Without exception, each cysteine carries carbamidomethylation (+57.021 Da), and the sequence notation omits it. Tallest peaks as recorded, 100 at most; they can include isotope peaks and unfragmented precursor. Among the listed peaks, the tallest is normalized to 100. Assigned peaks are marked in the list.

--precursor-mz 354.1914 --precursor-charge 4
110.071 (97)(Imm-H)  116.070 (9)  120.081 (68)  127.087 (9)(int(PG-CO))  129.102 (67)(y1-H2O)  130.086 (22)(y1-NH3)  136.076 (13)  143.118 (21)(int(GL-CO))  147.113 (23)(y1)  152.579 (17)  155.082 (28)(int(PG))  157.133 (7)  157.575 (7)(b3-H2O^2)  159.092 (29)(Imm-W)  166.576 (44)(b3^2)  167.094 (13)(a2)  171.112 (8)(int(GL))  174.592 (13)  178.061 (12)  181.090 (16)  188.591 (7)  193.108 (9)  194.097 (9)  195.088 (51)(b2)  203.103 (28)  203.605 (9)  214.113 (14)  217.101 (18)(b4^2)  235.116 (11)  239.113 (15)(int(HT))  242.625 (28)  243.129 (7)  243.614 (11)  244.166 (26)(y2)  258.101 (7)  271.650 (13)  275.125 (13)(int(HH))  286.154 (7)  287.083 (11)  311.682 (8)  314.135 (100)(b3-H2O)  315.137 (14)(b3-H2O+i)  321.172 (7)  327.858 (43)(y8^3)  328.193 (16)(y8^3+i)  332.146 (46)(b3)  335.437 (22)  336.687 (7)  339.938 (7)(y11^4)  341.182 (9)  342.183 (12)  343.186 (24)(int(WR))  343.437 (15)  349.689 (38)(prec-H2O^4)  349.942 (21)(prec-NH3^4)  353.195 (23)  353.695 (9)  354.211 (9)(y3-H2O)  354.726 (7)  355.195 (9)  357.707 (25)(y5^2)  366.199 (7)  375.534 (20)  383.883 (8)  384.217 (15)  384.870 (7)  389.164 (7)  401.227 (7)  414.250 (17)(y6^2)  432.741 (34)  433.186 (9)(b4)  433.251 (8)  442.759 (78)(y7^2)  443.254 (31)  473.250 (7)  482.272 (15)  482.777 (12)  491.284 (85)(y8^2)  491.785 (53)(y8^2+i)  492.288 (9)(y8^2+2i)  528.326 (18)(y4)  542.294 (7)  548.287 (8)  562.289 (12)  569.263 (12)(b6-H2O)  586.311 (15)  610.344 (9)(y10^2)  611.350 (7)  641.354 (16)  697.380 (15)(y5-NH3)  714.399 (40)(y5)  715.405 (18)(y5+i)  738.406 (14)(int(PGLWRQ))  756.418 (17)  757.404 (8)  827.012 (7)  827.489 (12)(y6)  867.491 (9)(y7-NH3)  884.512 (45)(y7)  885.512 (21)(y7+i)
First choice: GHHTPGLWRQPK [secure, 99%]
PTMs: none | Molecular formula: C64H96N22O15 | Calculated mass: 1412.7426 Da | Mass error: -4.3 ppm | Backbone bonds with an ion: 10 of 11 | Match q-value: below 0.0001 | Protein match: Rho guanine nucleotide exchange factor 33 (Arhgef33, Q8BW86) | Position in protein: 221-232 | Order taken from the database: R9-Q10

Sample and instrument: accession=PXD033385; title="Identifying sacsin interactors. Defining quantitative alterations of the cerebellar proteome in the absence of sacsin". Species in the dataset: Homo sapiens and Mus musculus. Recorded for this sample: strain: C57BL/6; material: cerebellum; genotype: Sacs knockout; extract: whole tissue lysate (8 M urea); method: Orbitrap Exploris 480. Protease used: trypsin. Which fragmentation method? HCD.